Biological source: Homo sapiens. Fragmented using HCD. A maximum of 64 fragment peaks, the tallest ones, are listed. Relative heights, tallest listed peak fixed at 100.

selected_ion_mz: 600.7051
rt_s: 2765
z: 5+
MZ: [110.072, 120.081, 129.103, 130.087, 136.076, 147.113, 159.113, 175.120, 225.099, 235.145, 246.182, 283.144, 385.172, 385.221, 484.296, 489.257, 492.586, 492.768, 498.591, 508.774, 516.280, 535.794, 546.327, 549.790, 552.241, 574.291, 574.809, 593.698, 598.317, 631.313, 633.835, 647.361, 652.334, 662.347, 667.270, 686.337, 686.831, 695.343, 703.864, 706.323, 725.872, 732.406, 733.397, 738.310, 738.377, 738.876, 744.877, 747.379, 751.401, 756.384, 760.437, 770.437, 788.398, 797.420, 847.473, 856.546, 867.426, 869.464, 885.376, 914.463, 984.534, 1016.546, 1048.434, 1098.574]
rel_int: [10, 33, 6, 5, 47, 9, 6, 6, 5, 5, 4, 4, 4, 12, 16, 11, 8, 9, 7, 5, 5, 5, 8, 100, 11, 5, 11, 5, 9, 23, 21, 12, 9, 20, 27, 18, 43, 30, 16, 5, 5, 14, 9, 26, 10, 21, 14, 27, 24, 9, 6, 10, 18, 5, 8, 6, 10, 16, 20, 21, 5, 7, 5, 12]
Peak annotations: 147.113: y1 +K | 246.182: y2 +V | 159.113: y3++ +A | 546.327: y5 +TQ | 732.406: y6 +W | 869.464: y7 +H | 508.774: y8++ +F | 574.291: y9++ +M | 631.313: y10++ +N | 695.343: y11++ +Q | 744.877: y12++ +V | 788.398: y13++ +S | 867.426: y15++ +GT | 385.221: b3 +RLD | 760.437: b6 +VYL | 847.473: b7 +S | 984.534: b8 +H | 492.768: b8++ | 1098.574: b9 +N | 549.790: b9++ | 598.317: b10++ +P | 633.835: b11++ +A | 662.347: b12++ +G | 756.384: b14++ +TS | 129.103: y1-H2O | 130.087: y1-NH3 | 686.337: y11-H2O++ | 686.831: y11-NH3++ | 703.864: b13-H2O++ | 747.379: b14-H2O++ | 225.099: int SH | 110.072: immonium H | 120.081: immonium F | 136.076: immonium Y
Putative peptide: RLDVYLSHNPAGTSVQNMFHWTQAVK (almost certain)
Modified residues: none
Theoretical neutral mass: 2998.4872 Da
Protein match: Gastric triacylglycerol lipase (LIPF, P07098)
Residues whose order the peaks leave open: R1-D3, V4-L6, T22-Q23